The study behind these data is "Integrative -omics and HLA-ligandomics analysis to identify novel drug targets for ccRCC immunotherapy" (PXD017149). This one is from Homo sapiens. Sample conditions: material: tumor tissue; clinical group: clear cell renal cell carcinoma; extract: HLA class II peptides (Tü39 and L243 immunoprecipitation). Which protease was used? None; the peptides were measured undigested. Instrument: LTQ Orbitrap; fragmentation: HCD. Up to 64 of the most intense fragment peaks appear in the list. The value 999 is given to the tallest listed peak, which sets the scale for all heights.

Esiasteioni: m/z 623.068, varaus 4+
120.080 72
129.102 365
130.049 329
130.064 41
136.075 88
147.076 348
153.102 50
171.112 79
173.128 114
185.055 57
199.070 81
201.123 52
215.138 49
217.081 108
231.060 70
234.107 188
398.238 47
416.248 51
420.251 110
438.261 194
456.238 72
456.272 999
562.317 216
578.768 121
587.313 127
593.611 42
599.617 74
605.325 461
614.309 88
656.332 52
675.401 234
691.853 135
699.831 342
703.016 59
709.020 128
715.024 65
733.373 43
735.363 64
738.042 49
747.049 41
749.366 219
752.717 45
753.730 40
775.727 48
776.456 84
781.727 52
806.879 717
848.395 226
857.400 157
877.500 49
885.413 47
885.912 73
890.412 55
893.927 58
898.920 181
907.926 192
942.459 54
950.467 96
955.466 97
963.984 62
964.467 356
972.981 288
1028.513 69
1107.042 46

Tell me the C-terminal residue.
Glutamine, symbol Q.

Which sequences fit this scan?
DDANVVRDRDLEVDTTLKSLSQ - 0.99

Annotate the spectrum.
y1-17 (130.049), y1 (147.076), int(SL-28) (173.128), int(SL) (201.123), int(TL) (215.138), y2-17 (217.081), b2 (231.060), y2 (234.107), int(KSLS) (416.248), y5 (562.317), b10^2 (578.768), y6 (675.401), b12^2 (699.831), b19^3 (715.024), b13^2 (749.366), b20^3 (752.717), y20^3 (753.730), b21^3 (781.727), b14^2 (806.879), b15-18^2 (848.395), b15^2 (857.400), y8 (877.500), b16-18^2 (898.920), b16^2 (907.926), b17-18^2 (955.466), b17^2 (964.467), b18^2 (1028.513)